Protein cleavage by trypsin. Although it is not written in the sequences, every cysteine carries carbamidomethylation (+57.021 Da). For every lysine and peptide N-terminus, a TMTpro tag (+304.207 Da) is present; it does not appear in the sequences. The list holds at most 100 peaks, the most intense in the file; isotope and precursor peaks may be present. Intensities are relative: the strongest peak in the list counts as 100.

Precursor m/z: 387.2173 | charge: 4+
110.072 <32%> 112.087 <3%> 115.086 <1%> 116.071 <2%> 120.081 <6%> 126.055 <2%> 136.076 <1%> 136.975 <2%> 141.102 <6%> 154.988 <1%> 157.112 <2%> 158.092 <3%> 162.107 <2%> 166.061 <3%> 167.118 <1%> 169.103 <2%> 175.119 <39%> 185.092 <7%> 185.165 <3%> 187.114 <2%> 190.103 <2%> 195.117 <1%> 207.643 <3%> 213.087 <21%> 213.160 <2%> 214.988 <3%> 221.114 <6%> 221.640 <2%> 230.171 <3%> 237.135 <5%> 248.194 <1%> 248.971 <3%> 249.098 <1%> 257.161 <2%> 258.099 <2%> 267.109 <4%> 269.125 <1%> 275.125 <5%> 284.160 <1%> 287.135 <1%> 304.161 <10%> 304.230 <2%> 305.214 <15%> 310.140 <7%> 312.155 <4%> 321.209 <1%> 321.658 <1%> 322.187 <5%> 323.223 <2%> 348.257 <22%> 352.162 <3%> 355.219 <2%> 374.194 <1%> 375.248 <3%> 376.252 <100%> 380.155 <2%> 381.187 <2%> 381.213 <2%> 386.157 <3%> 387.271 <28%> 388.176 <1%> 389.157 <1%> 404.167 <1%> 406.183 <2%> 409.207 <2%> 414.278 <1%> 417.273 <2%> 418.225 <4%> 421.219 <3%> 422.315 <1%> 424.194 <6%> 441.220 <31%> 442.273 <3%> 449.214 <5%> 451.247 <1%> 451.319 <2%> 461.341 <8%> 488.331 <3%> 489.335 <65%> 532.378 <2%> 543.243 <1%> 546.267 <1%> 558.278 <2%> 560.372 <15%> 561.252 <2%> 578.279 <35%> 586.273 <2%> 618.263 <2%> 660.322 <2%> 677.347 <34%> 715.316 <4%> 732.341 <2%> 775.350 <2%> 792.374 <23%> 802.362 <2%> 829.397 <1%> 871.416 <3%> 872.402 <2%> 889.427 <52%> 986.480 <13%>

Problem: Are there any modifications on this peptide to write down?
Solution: None.

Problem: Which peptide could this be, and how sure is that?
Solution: ALAPPDVHHER (near certain)

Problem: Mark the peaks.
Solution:
110.072,immonium H
112.087,immonium R-NH3
158.092,y1-NH3
175.119,y1
185.092,internal-PD-CO
213.087,internal-PD
221.114,y3^2
237.135,internal-VH
249.098,internal-HE-H2O
267.109,internal-HE
275.125,internal-HH
287.135,y2-NH3
304.161,y2
305.214,whole tag
310.140,internal-PPD
312.155,internal-PDV
348.257,a1
352.162,internal-DVH
374.194,internal-VHH
376.252,b1
386.157,internal-HHE-H2O
404.167,internal-HHE
409.207,internal-PPDV
424.194,y3-NH3
441.220,y3
449.214,internal-PDVH
461.341,a2
489.335,b2
532.378,a3
546.267,internal-PPDVH
560.372,b3
561.252,y4-NH3
578.279,y4
586.273,internal-PDVHH
660.322,y5-NH3
677.347,y5
715.316,internal-PDVHHE
775.350,y6-NH3
792.374,y6
871.416,y7-H2O
872.402,y7-NH3
889.427,y7
986.480,y8

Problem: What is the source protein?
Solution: Zinc transporter 7 (SLC30A7, Q8NEW0), residues 130 to 140.

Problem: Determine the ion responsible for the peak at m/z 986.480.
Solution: m/z 986.480 is labelled y8, which refers to the last 8 residues (PPDVHHER), charge 1+.

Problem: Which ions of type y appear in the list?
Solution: y1, y2, y3, y4, y5, y6, y7 and y8.

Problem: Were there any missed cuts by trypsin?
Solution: It has none.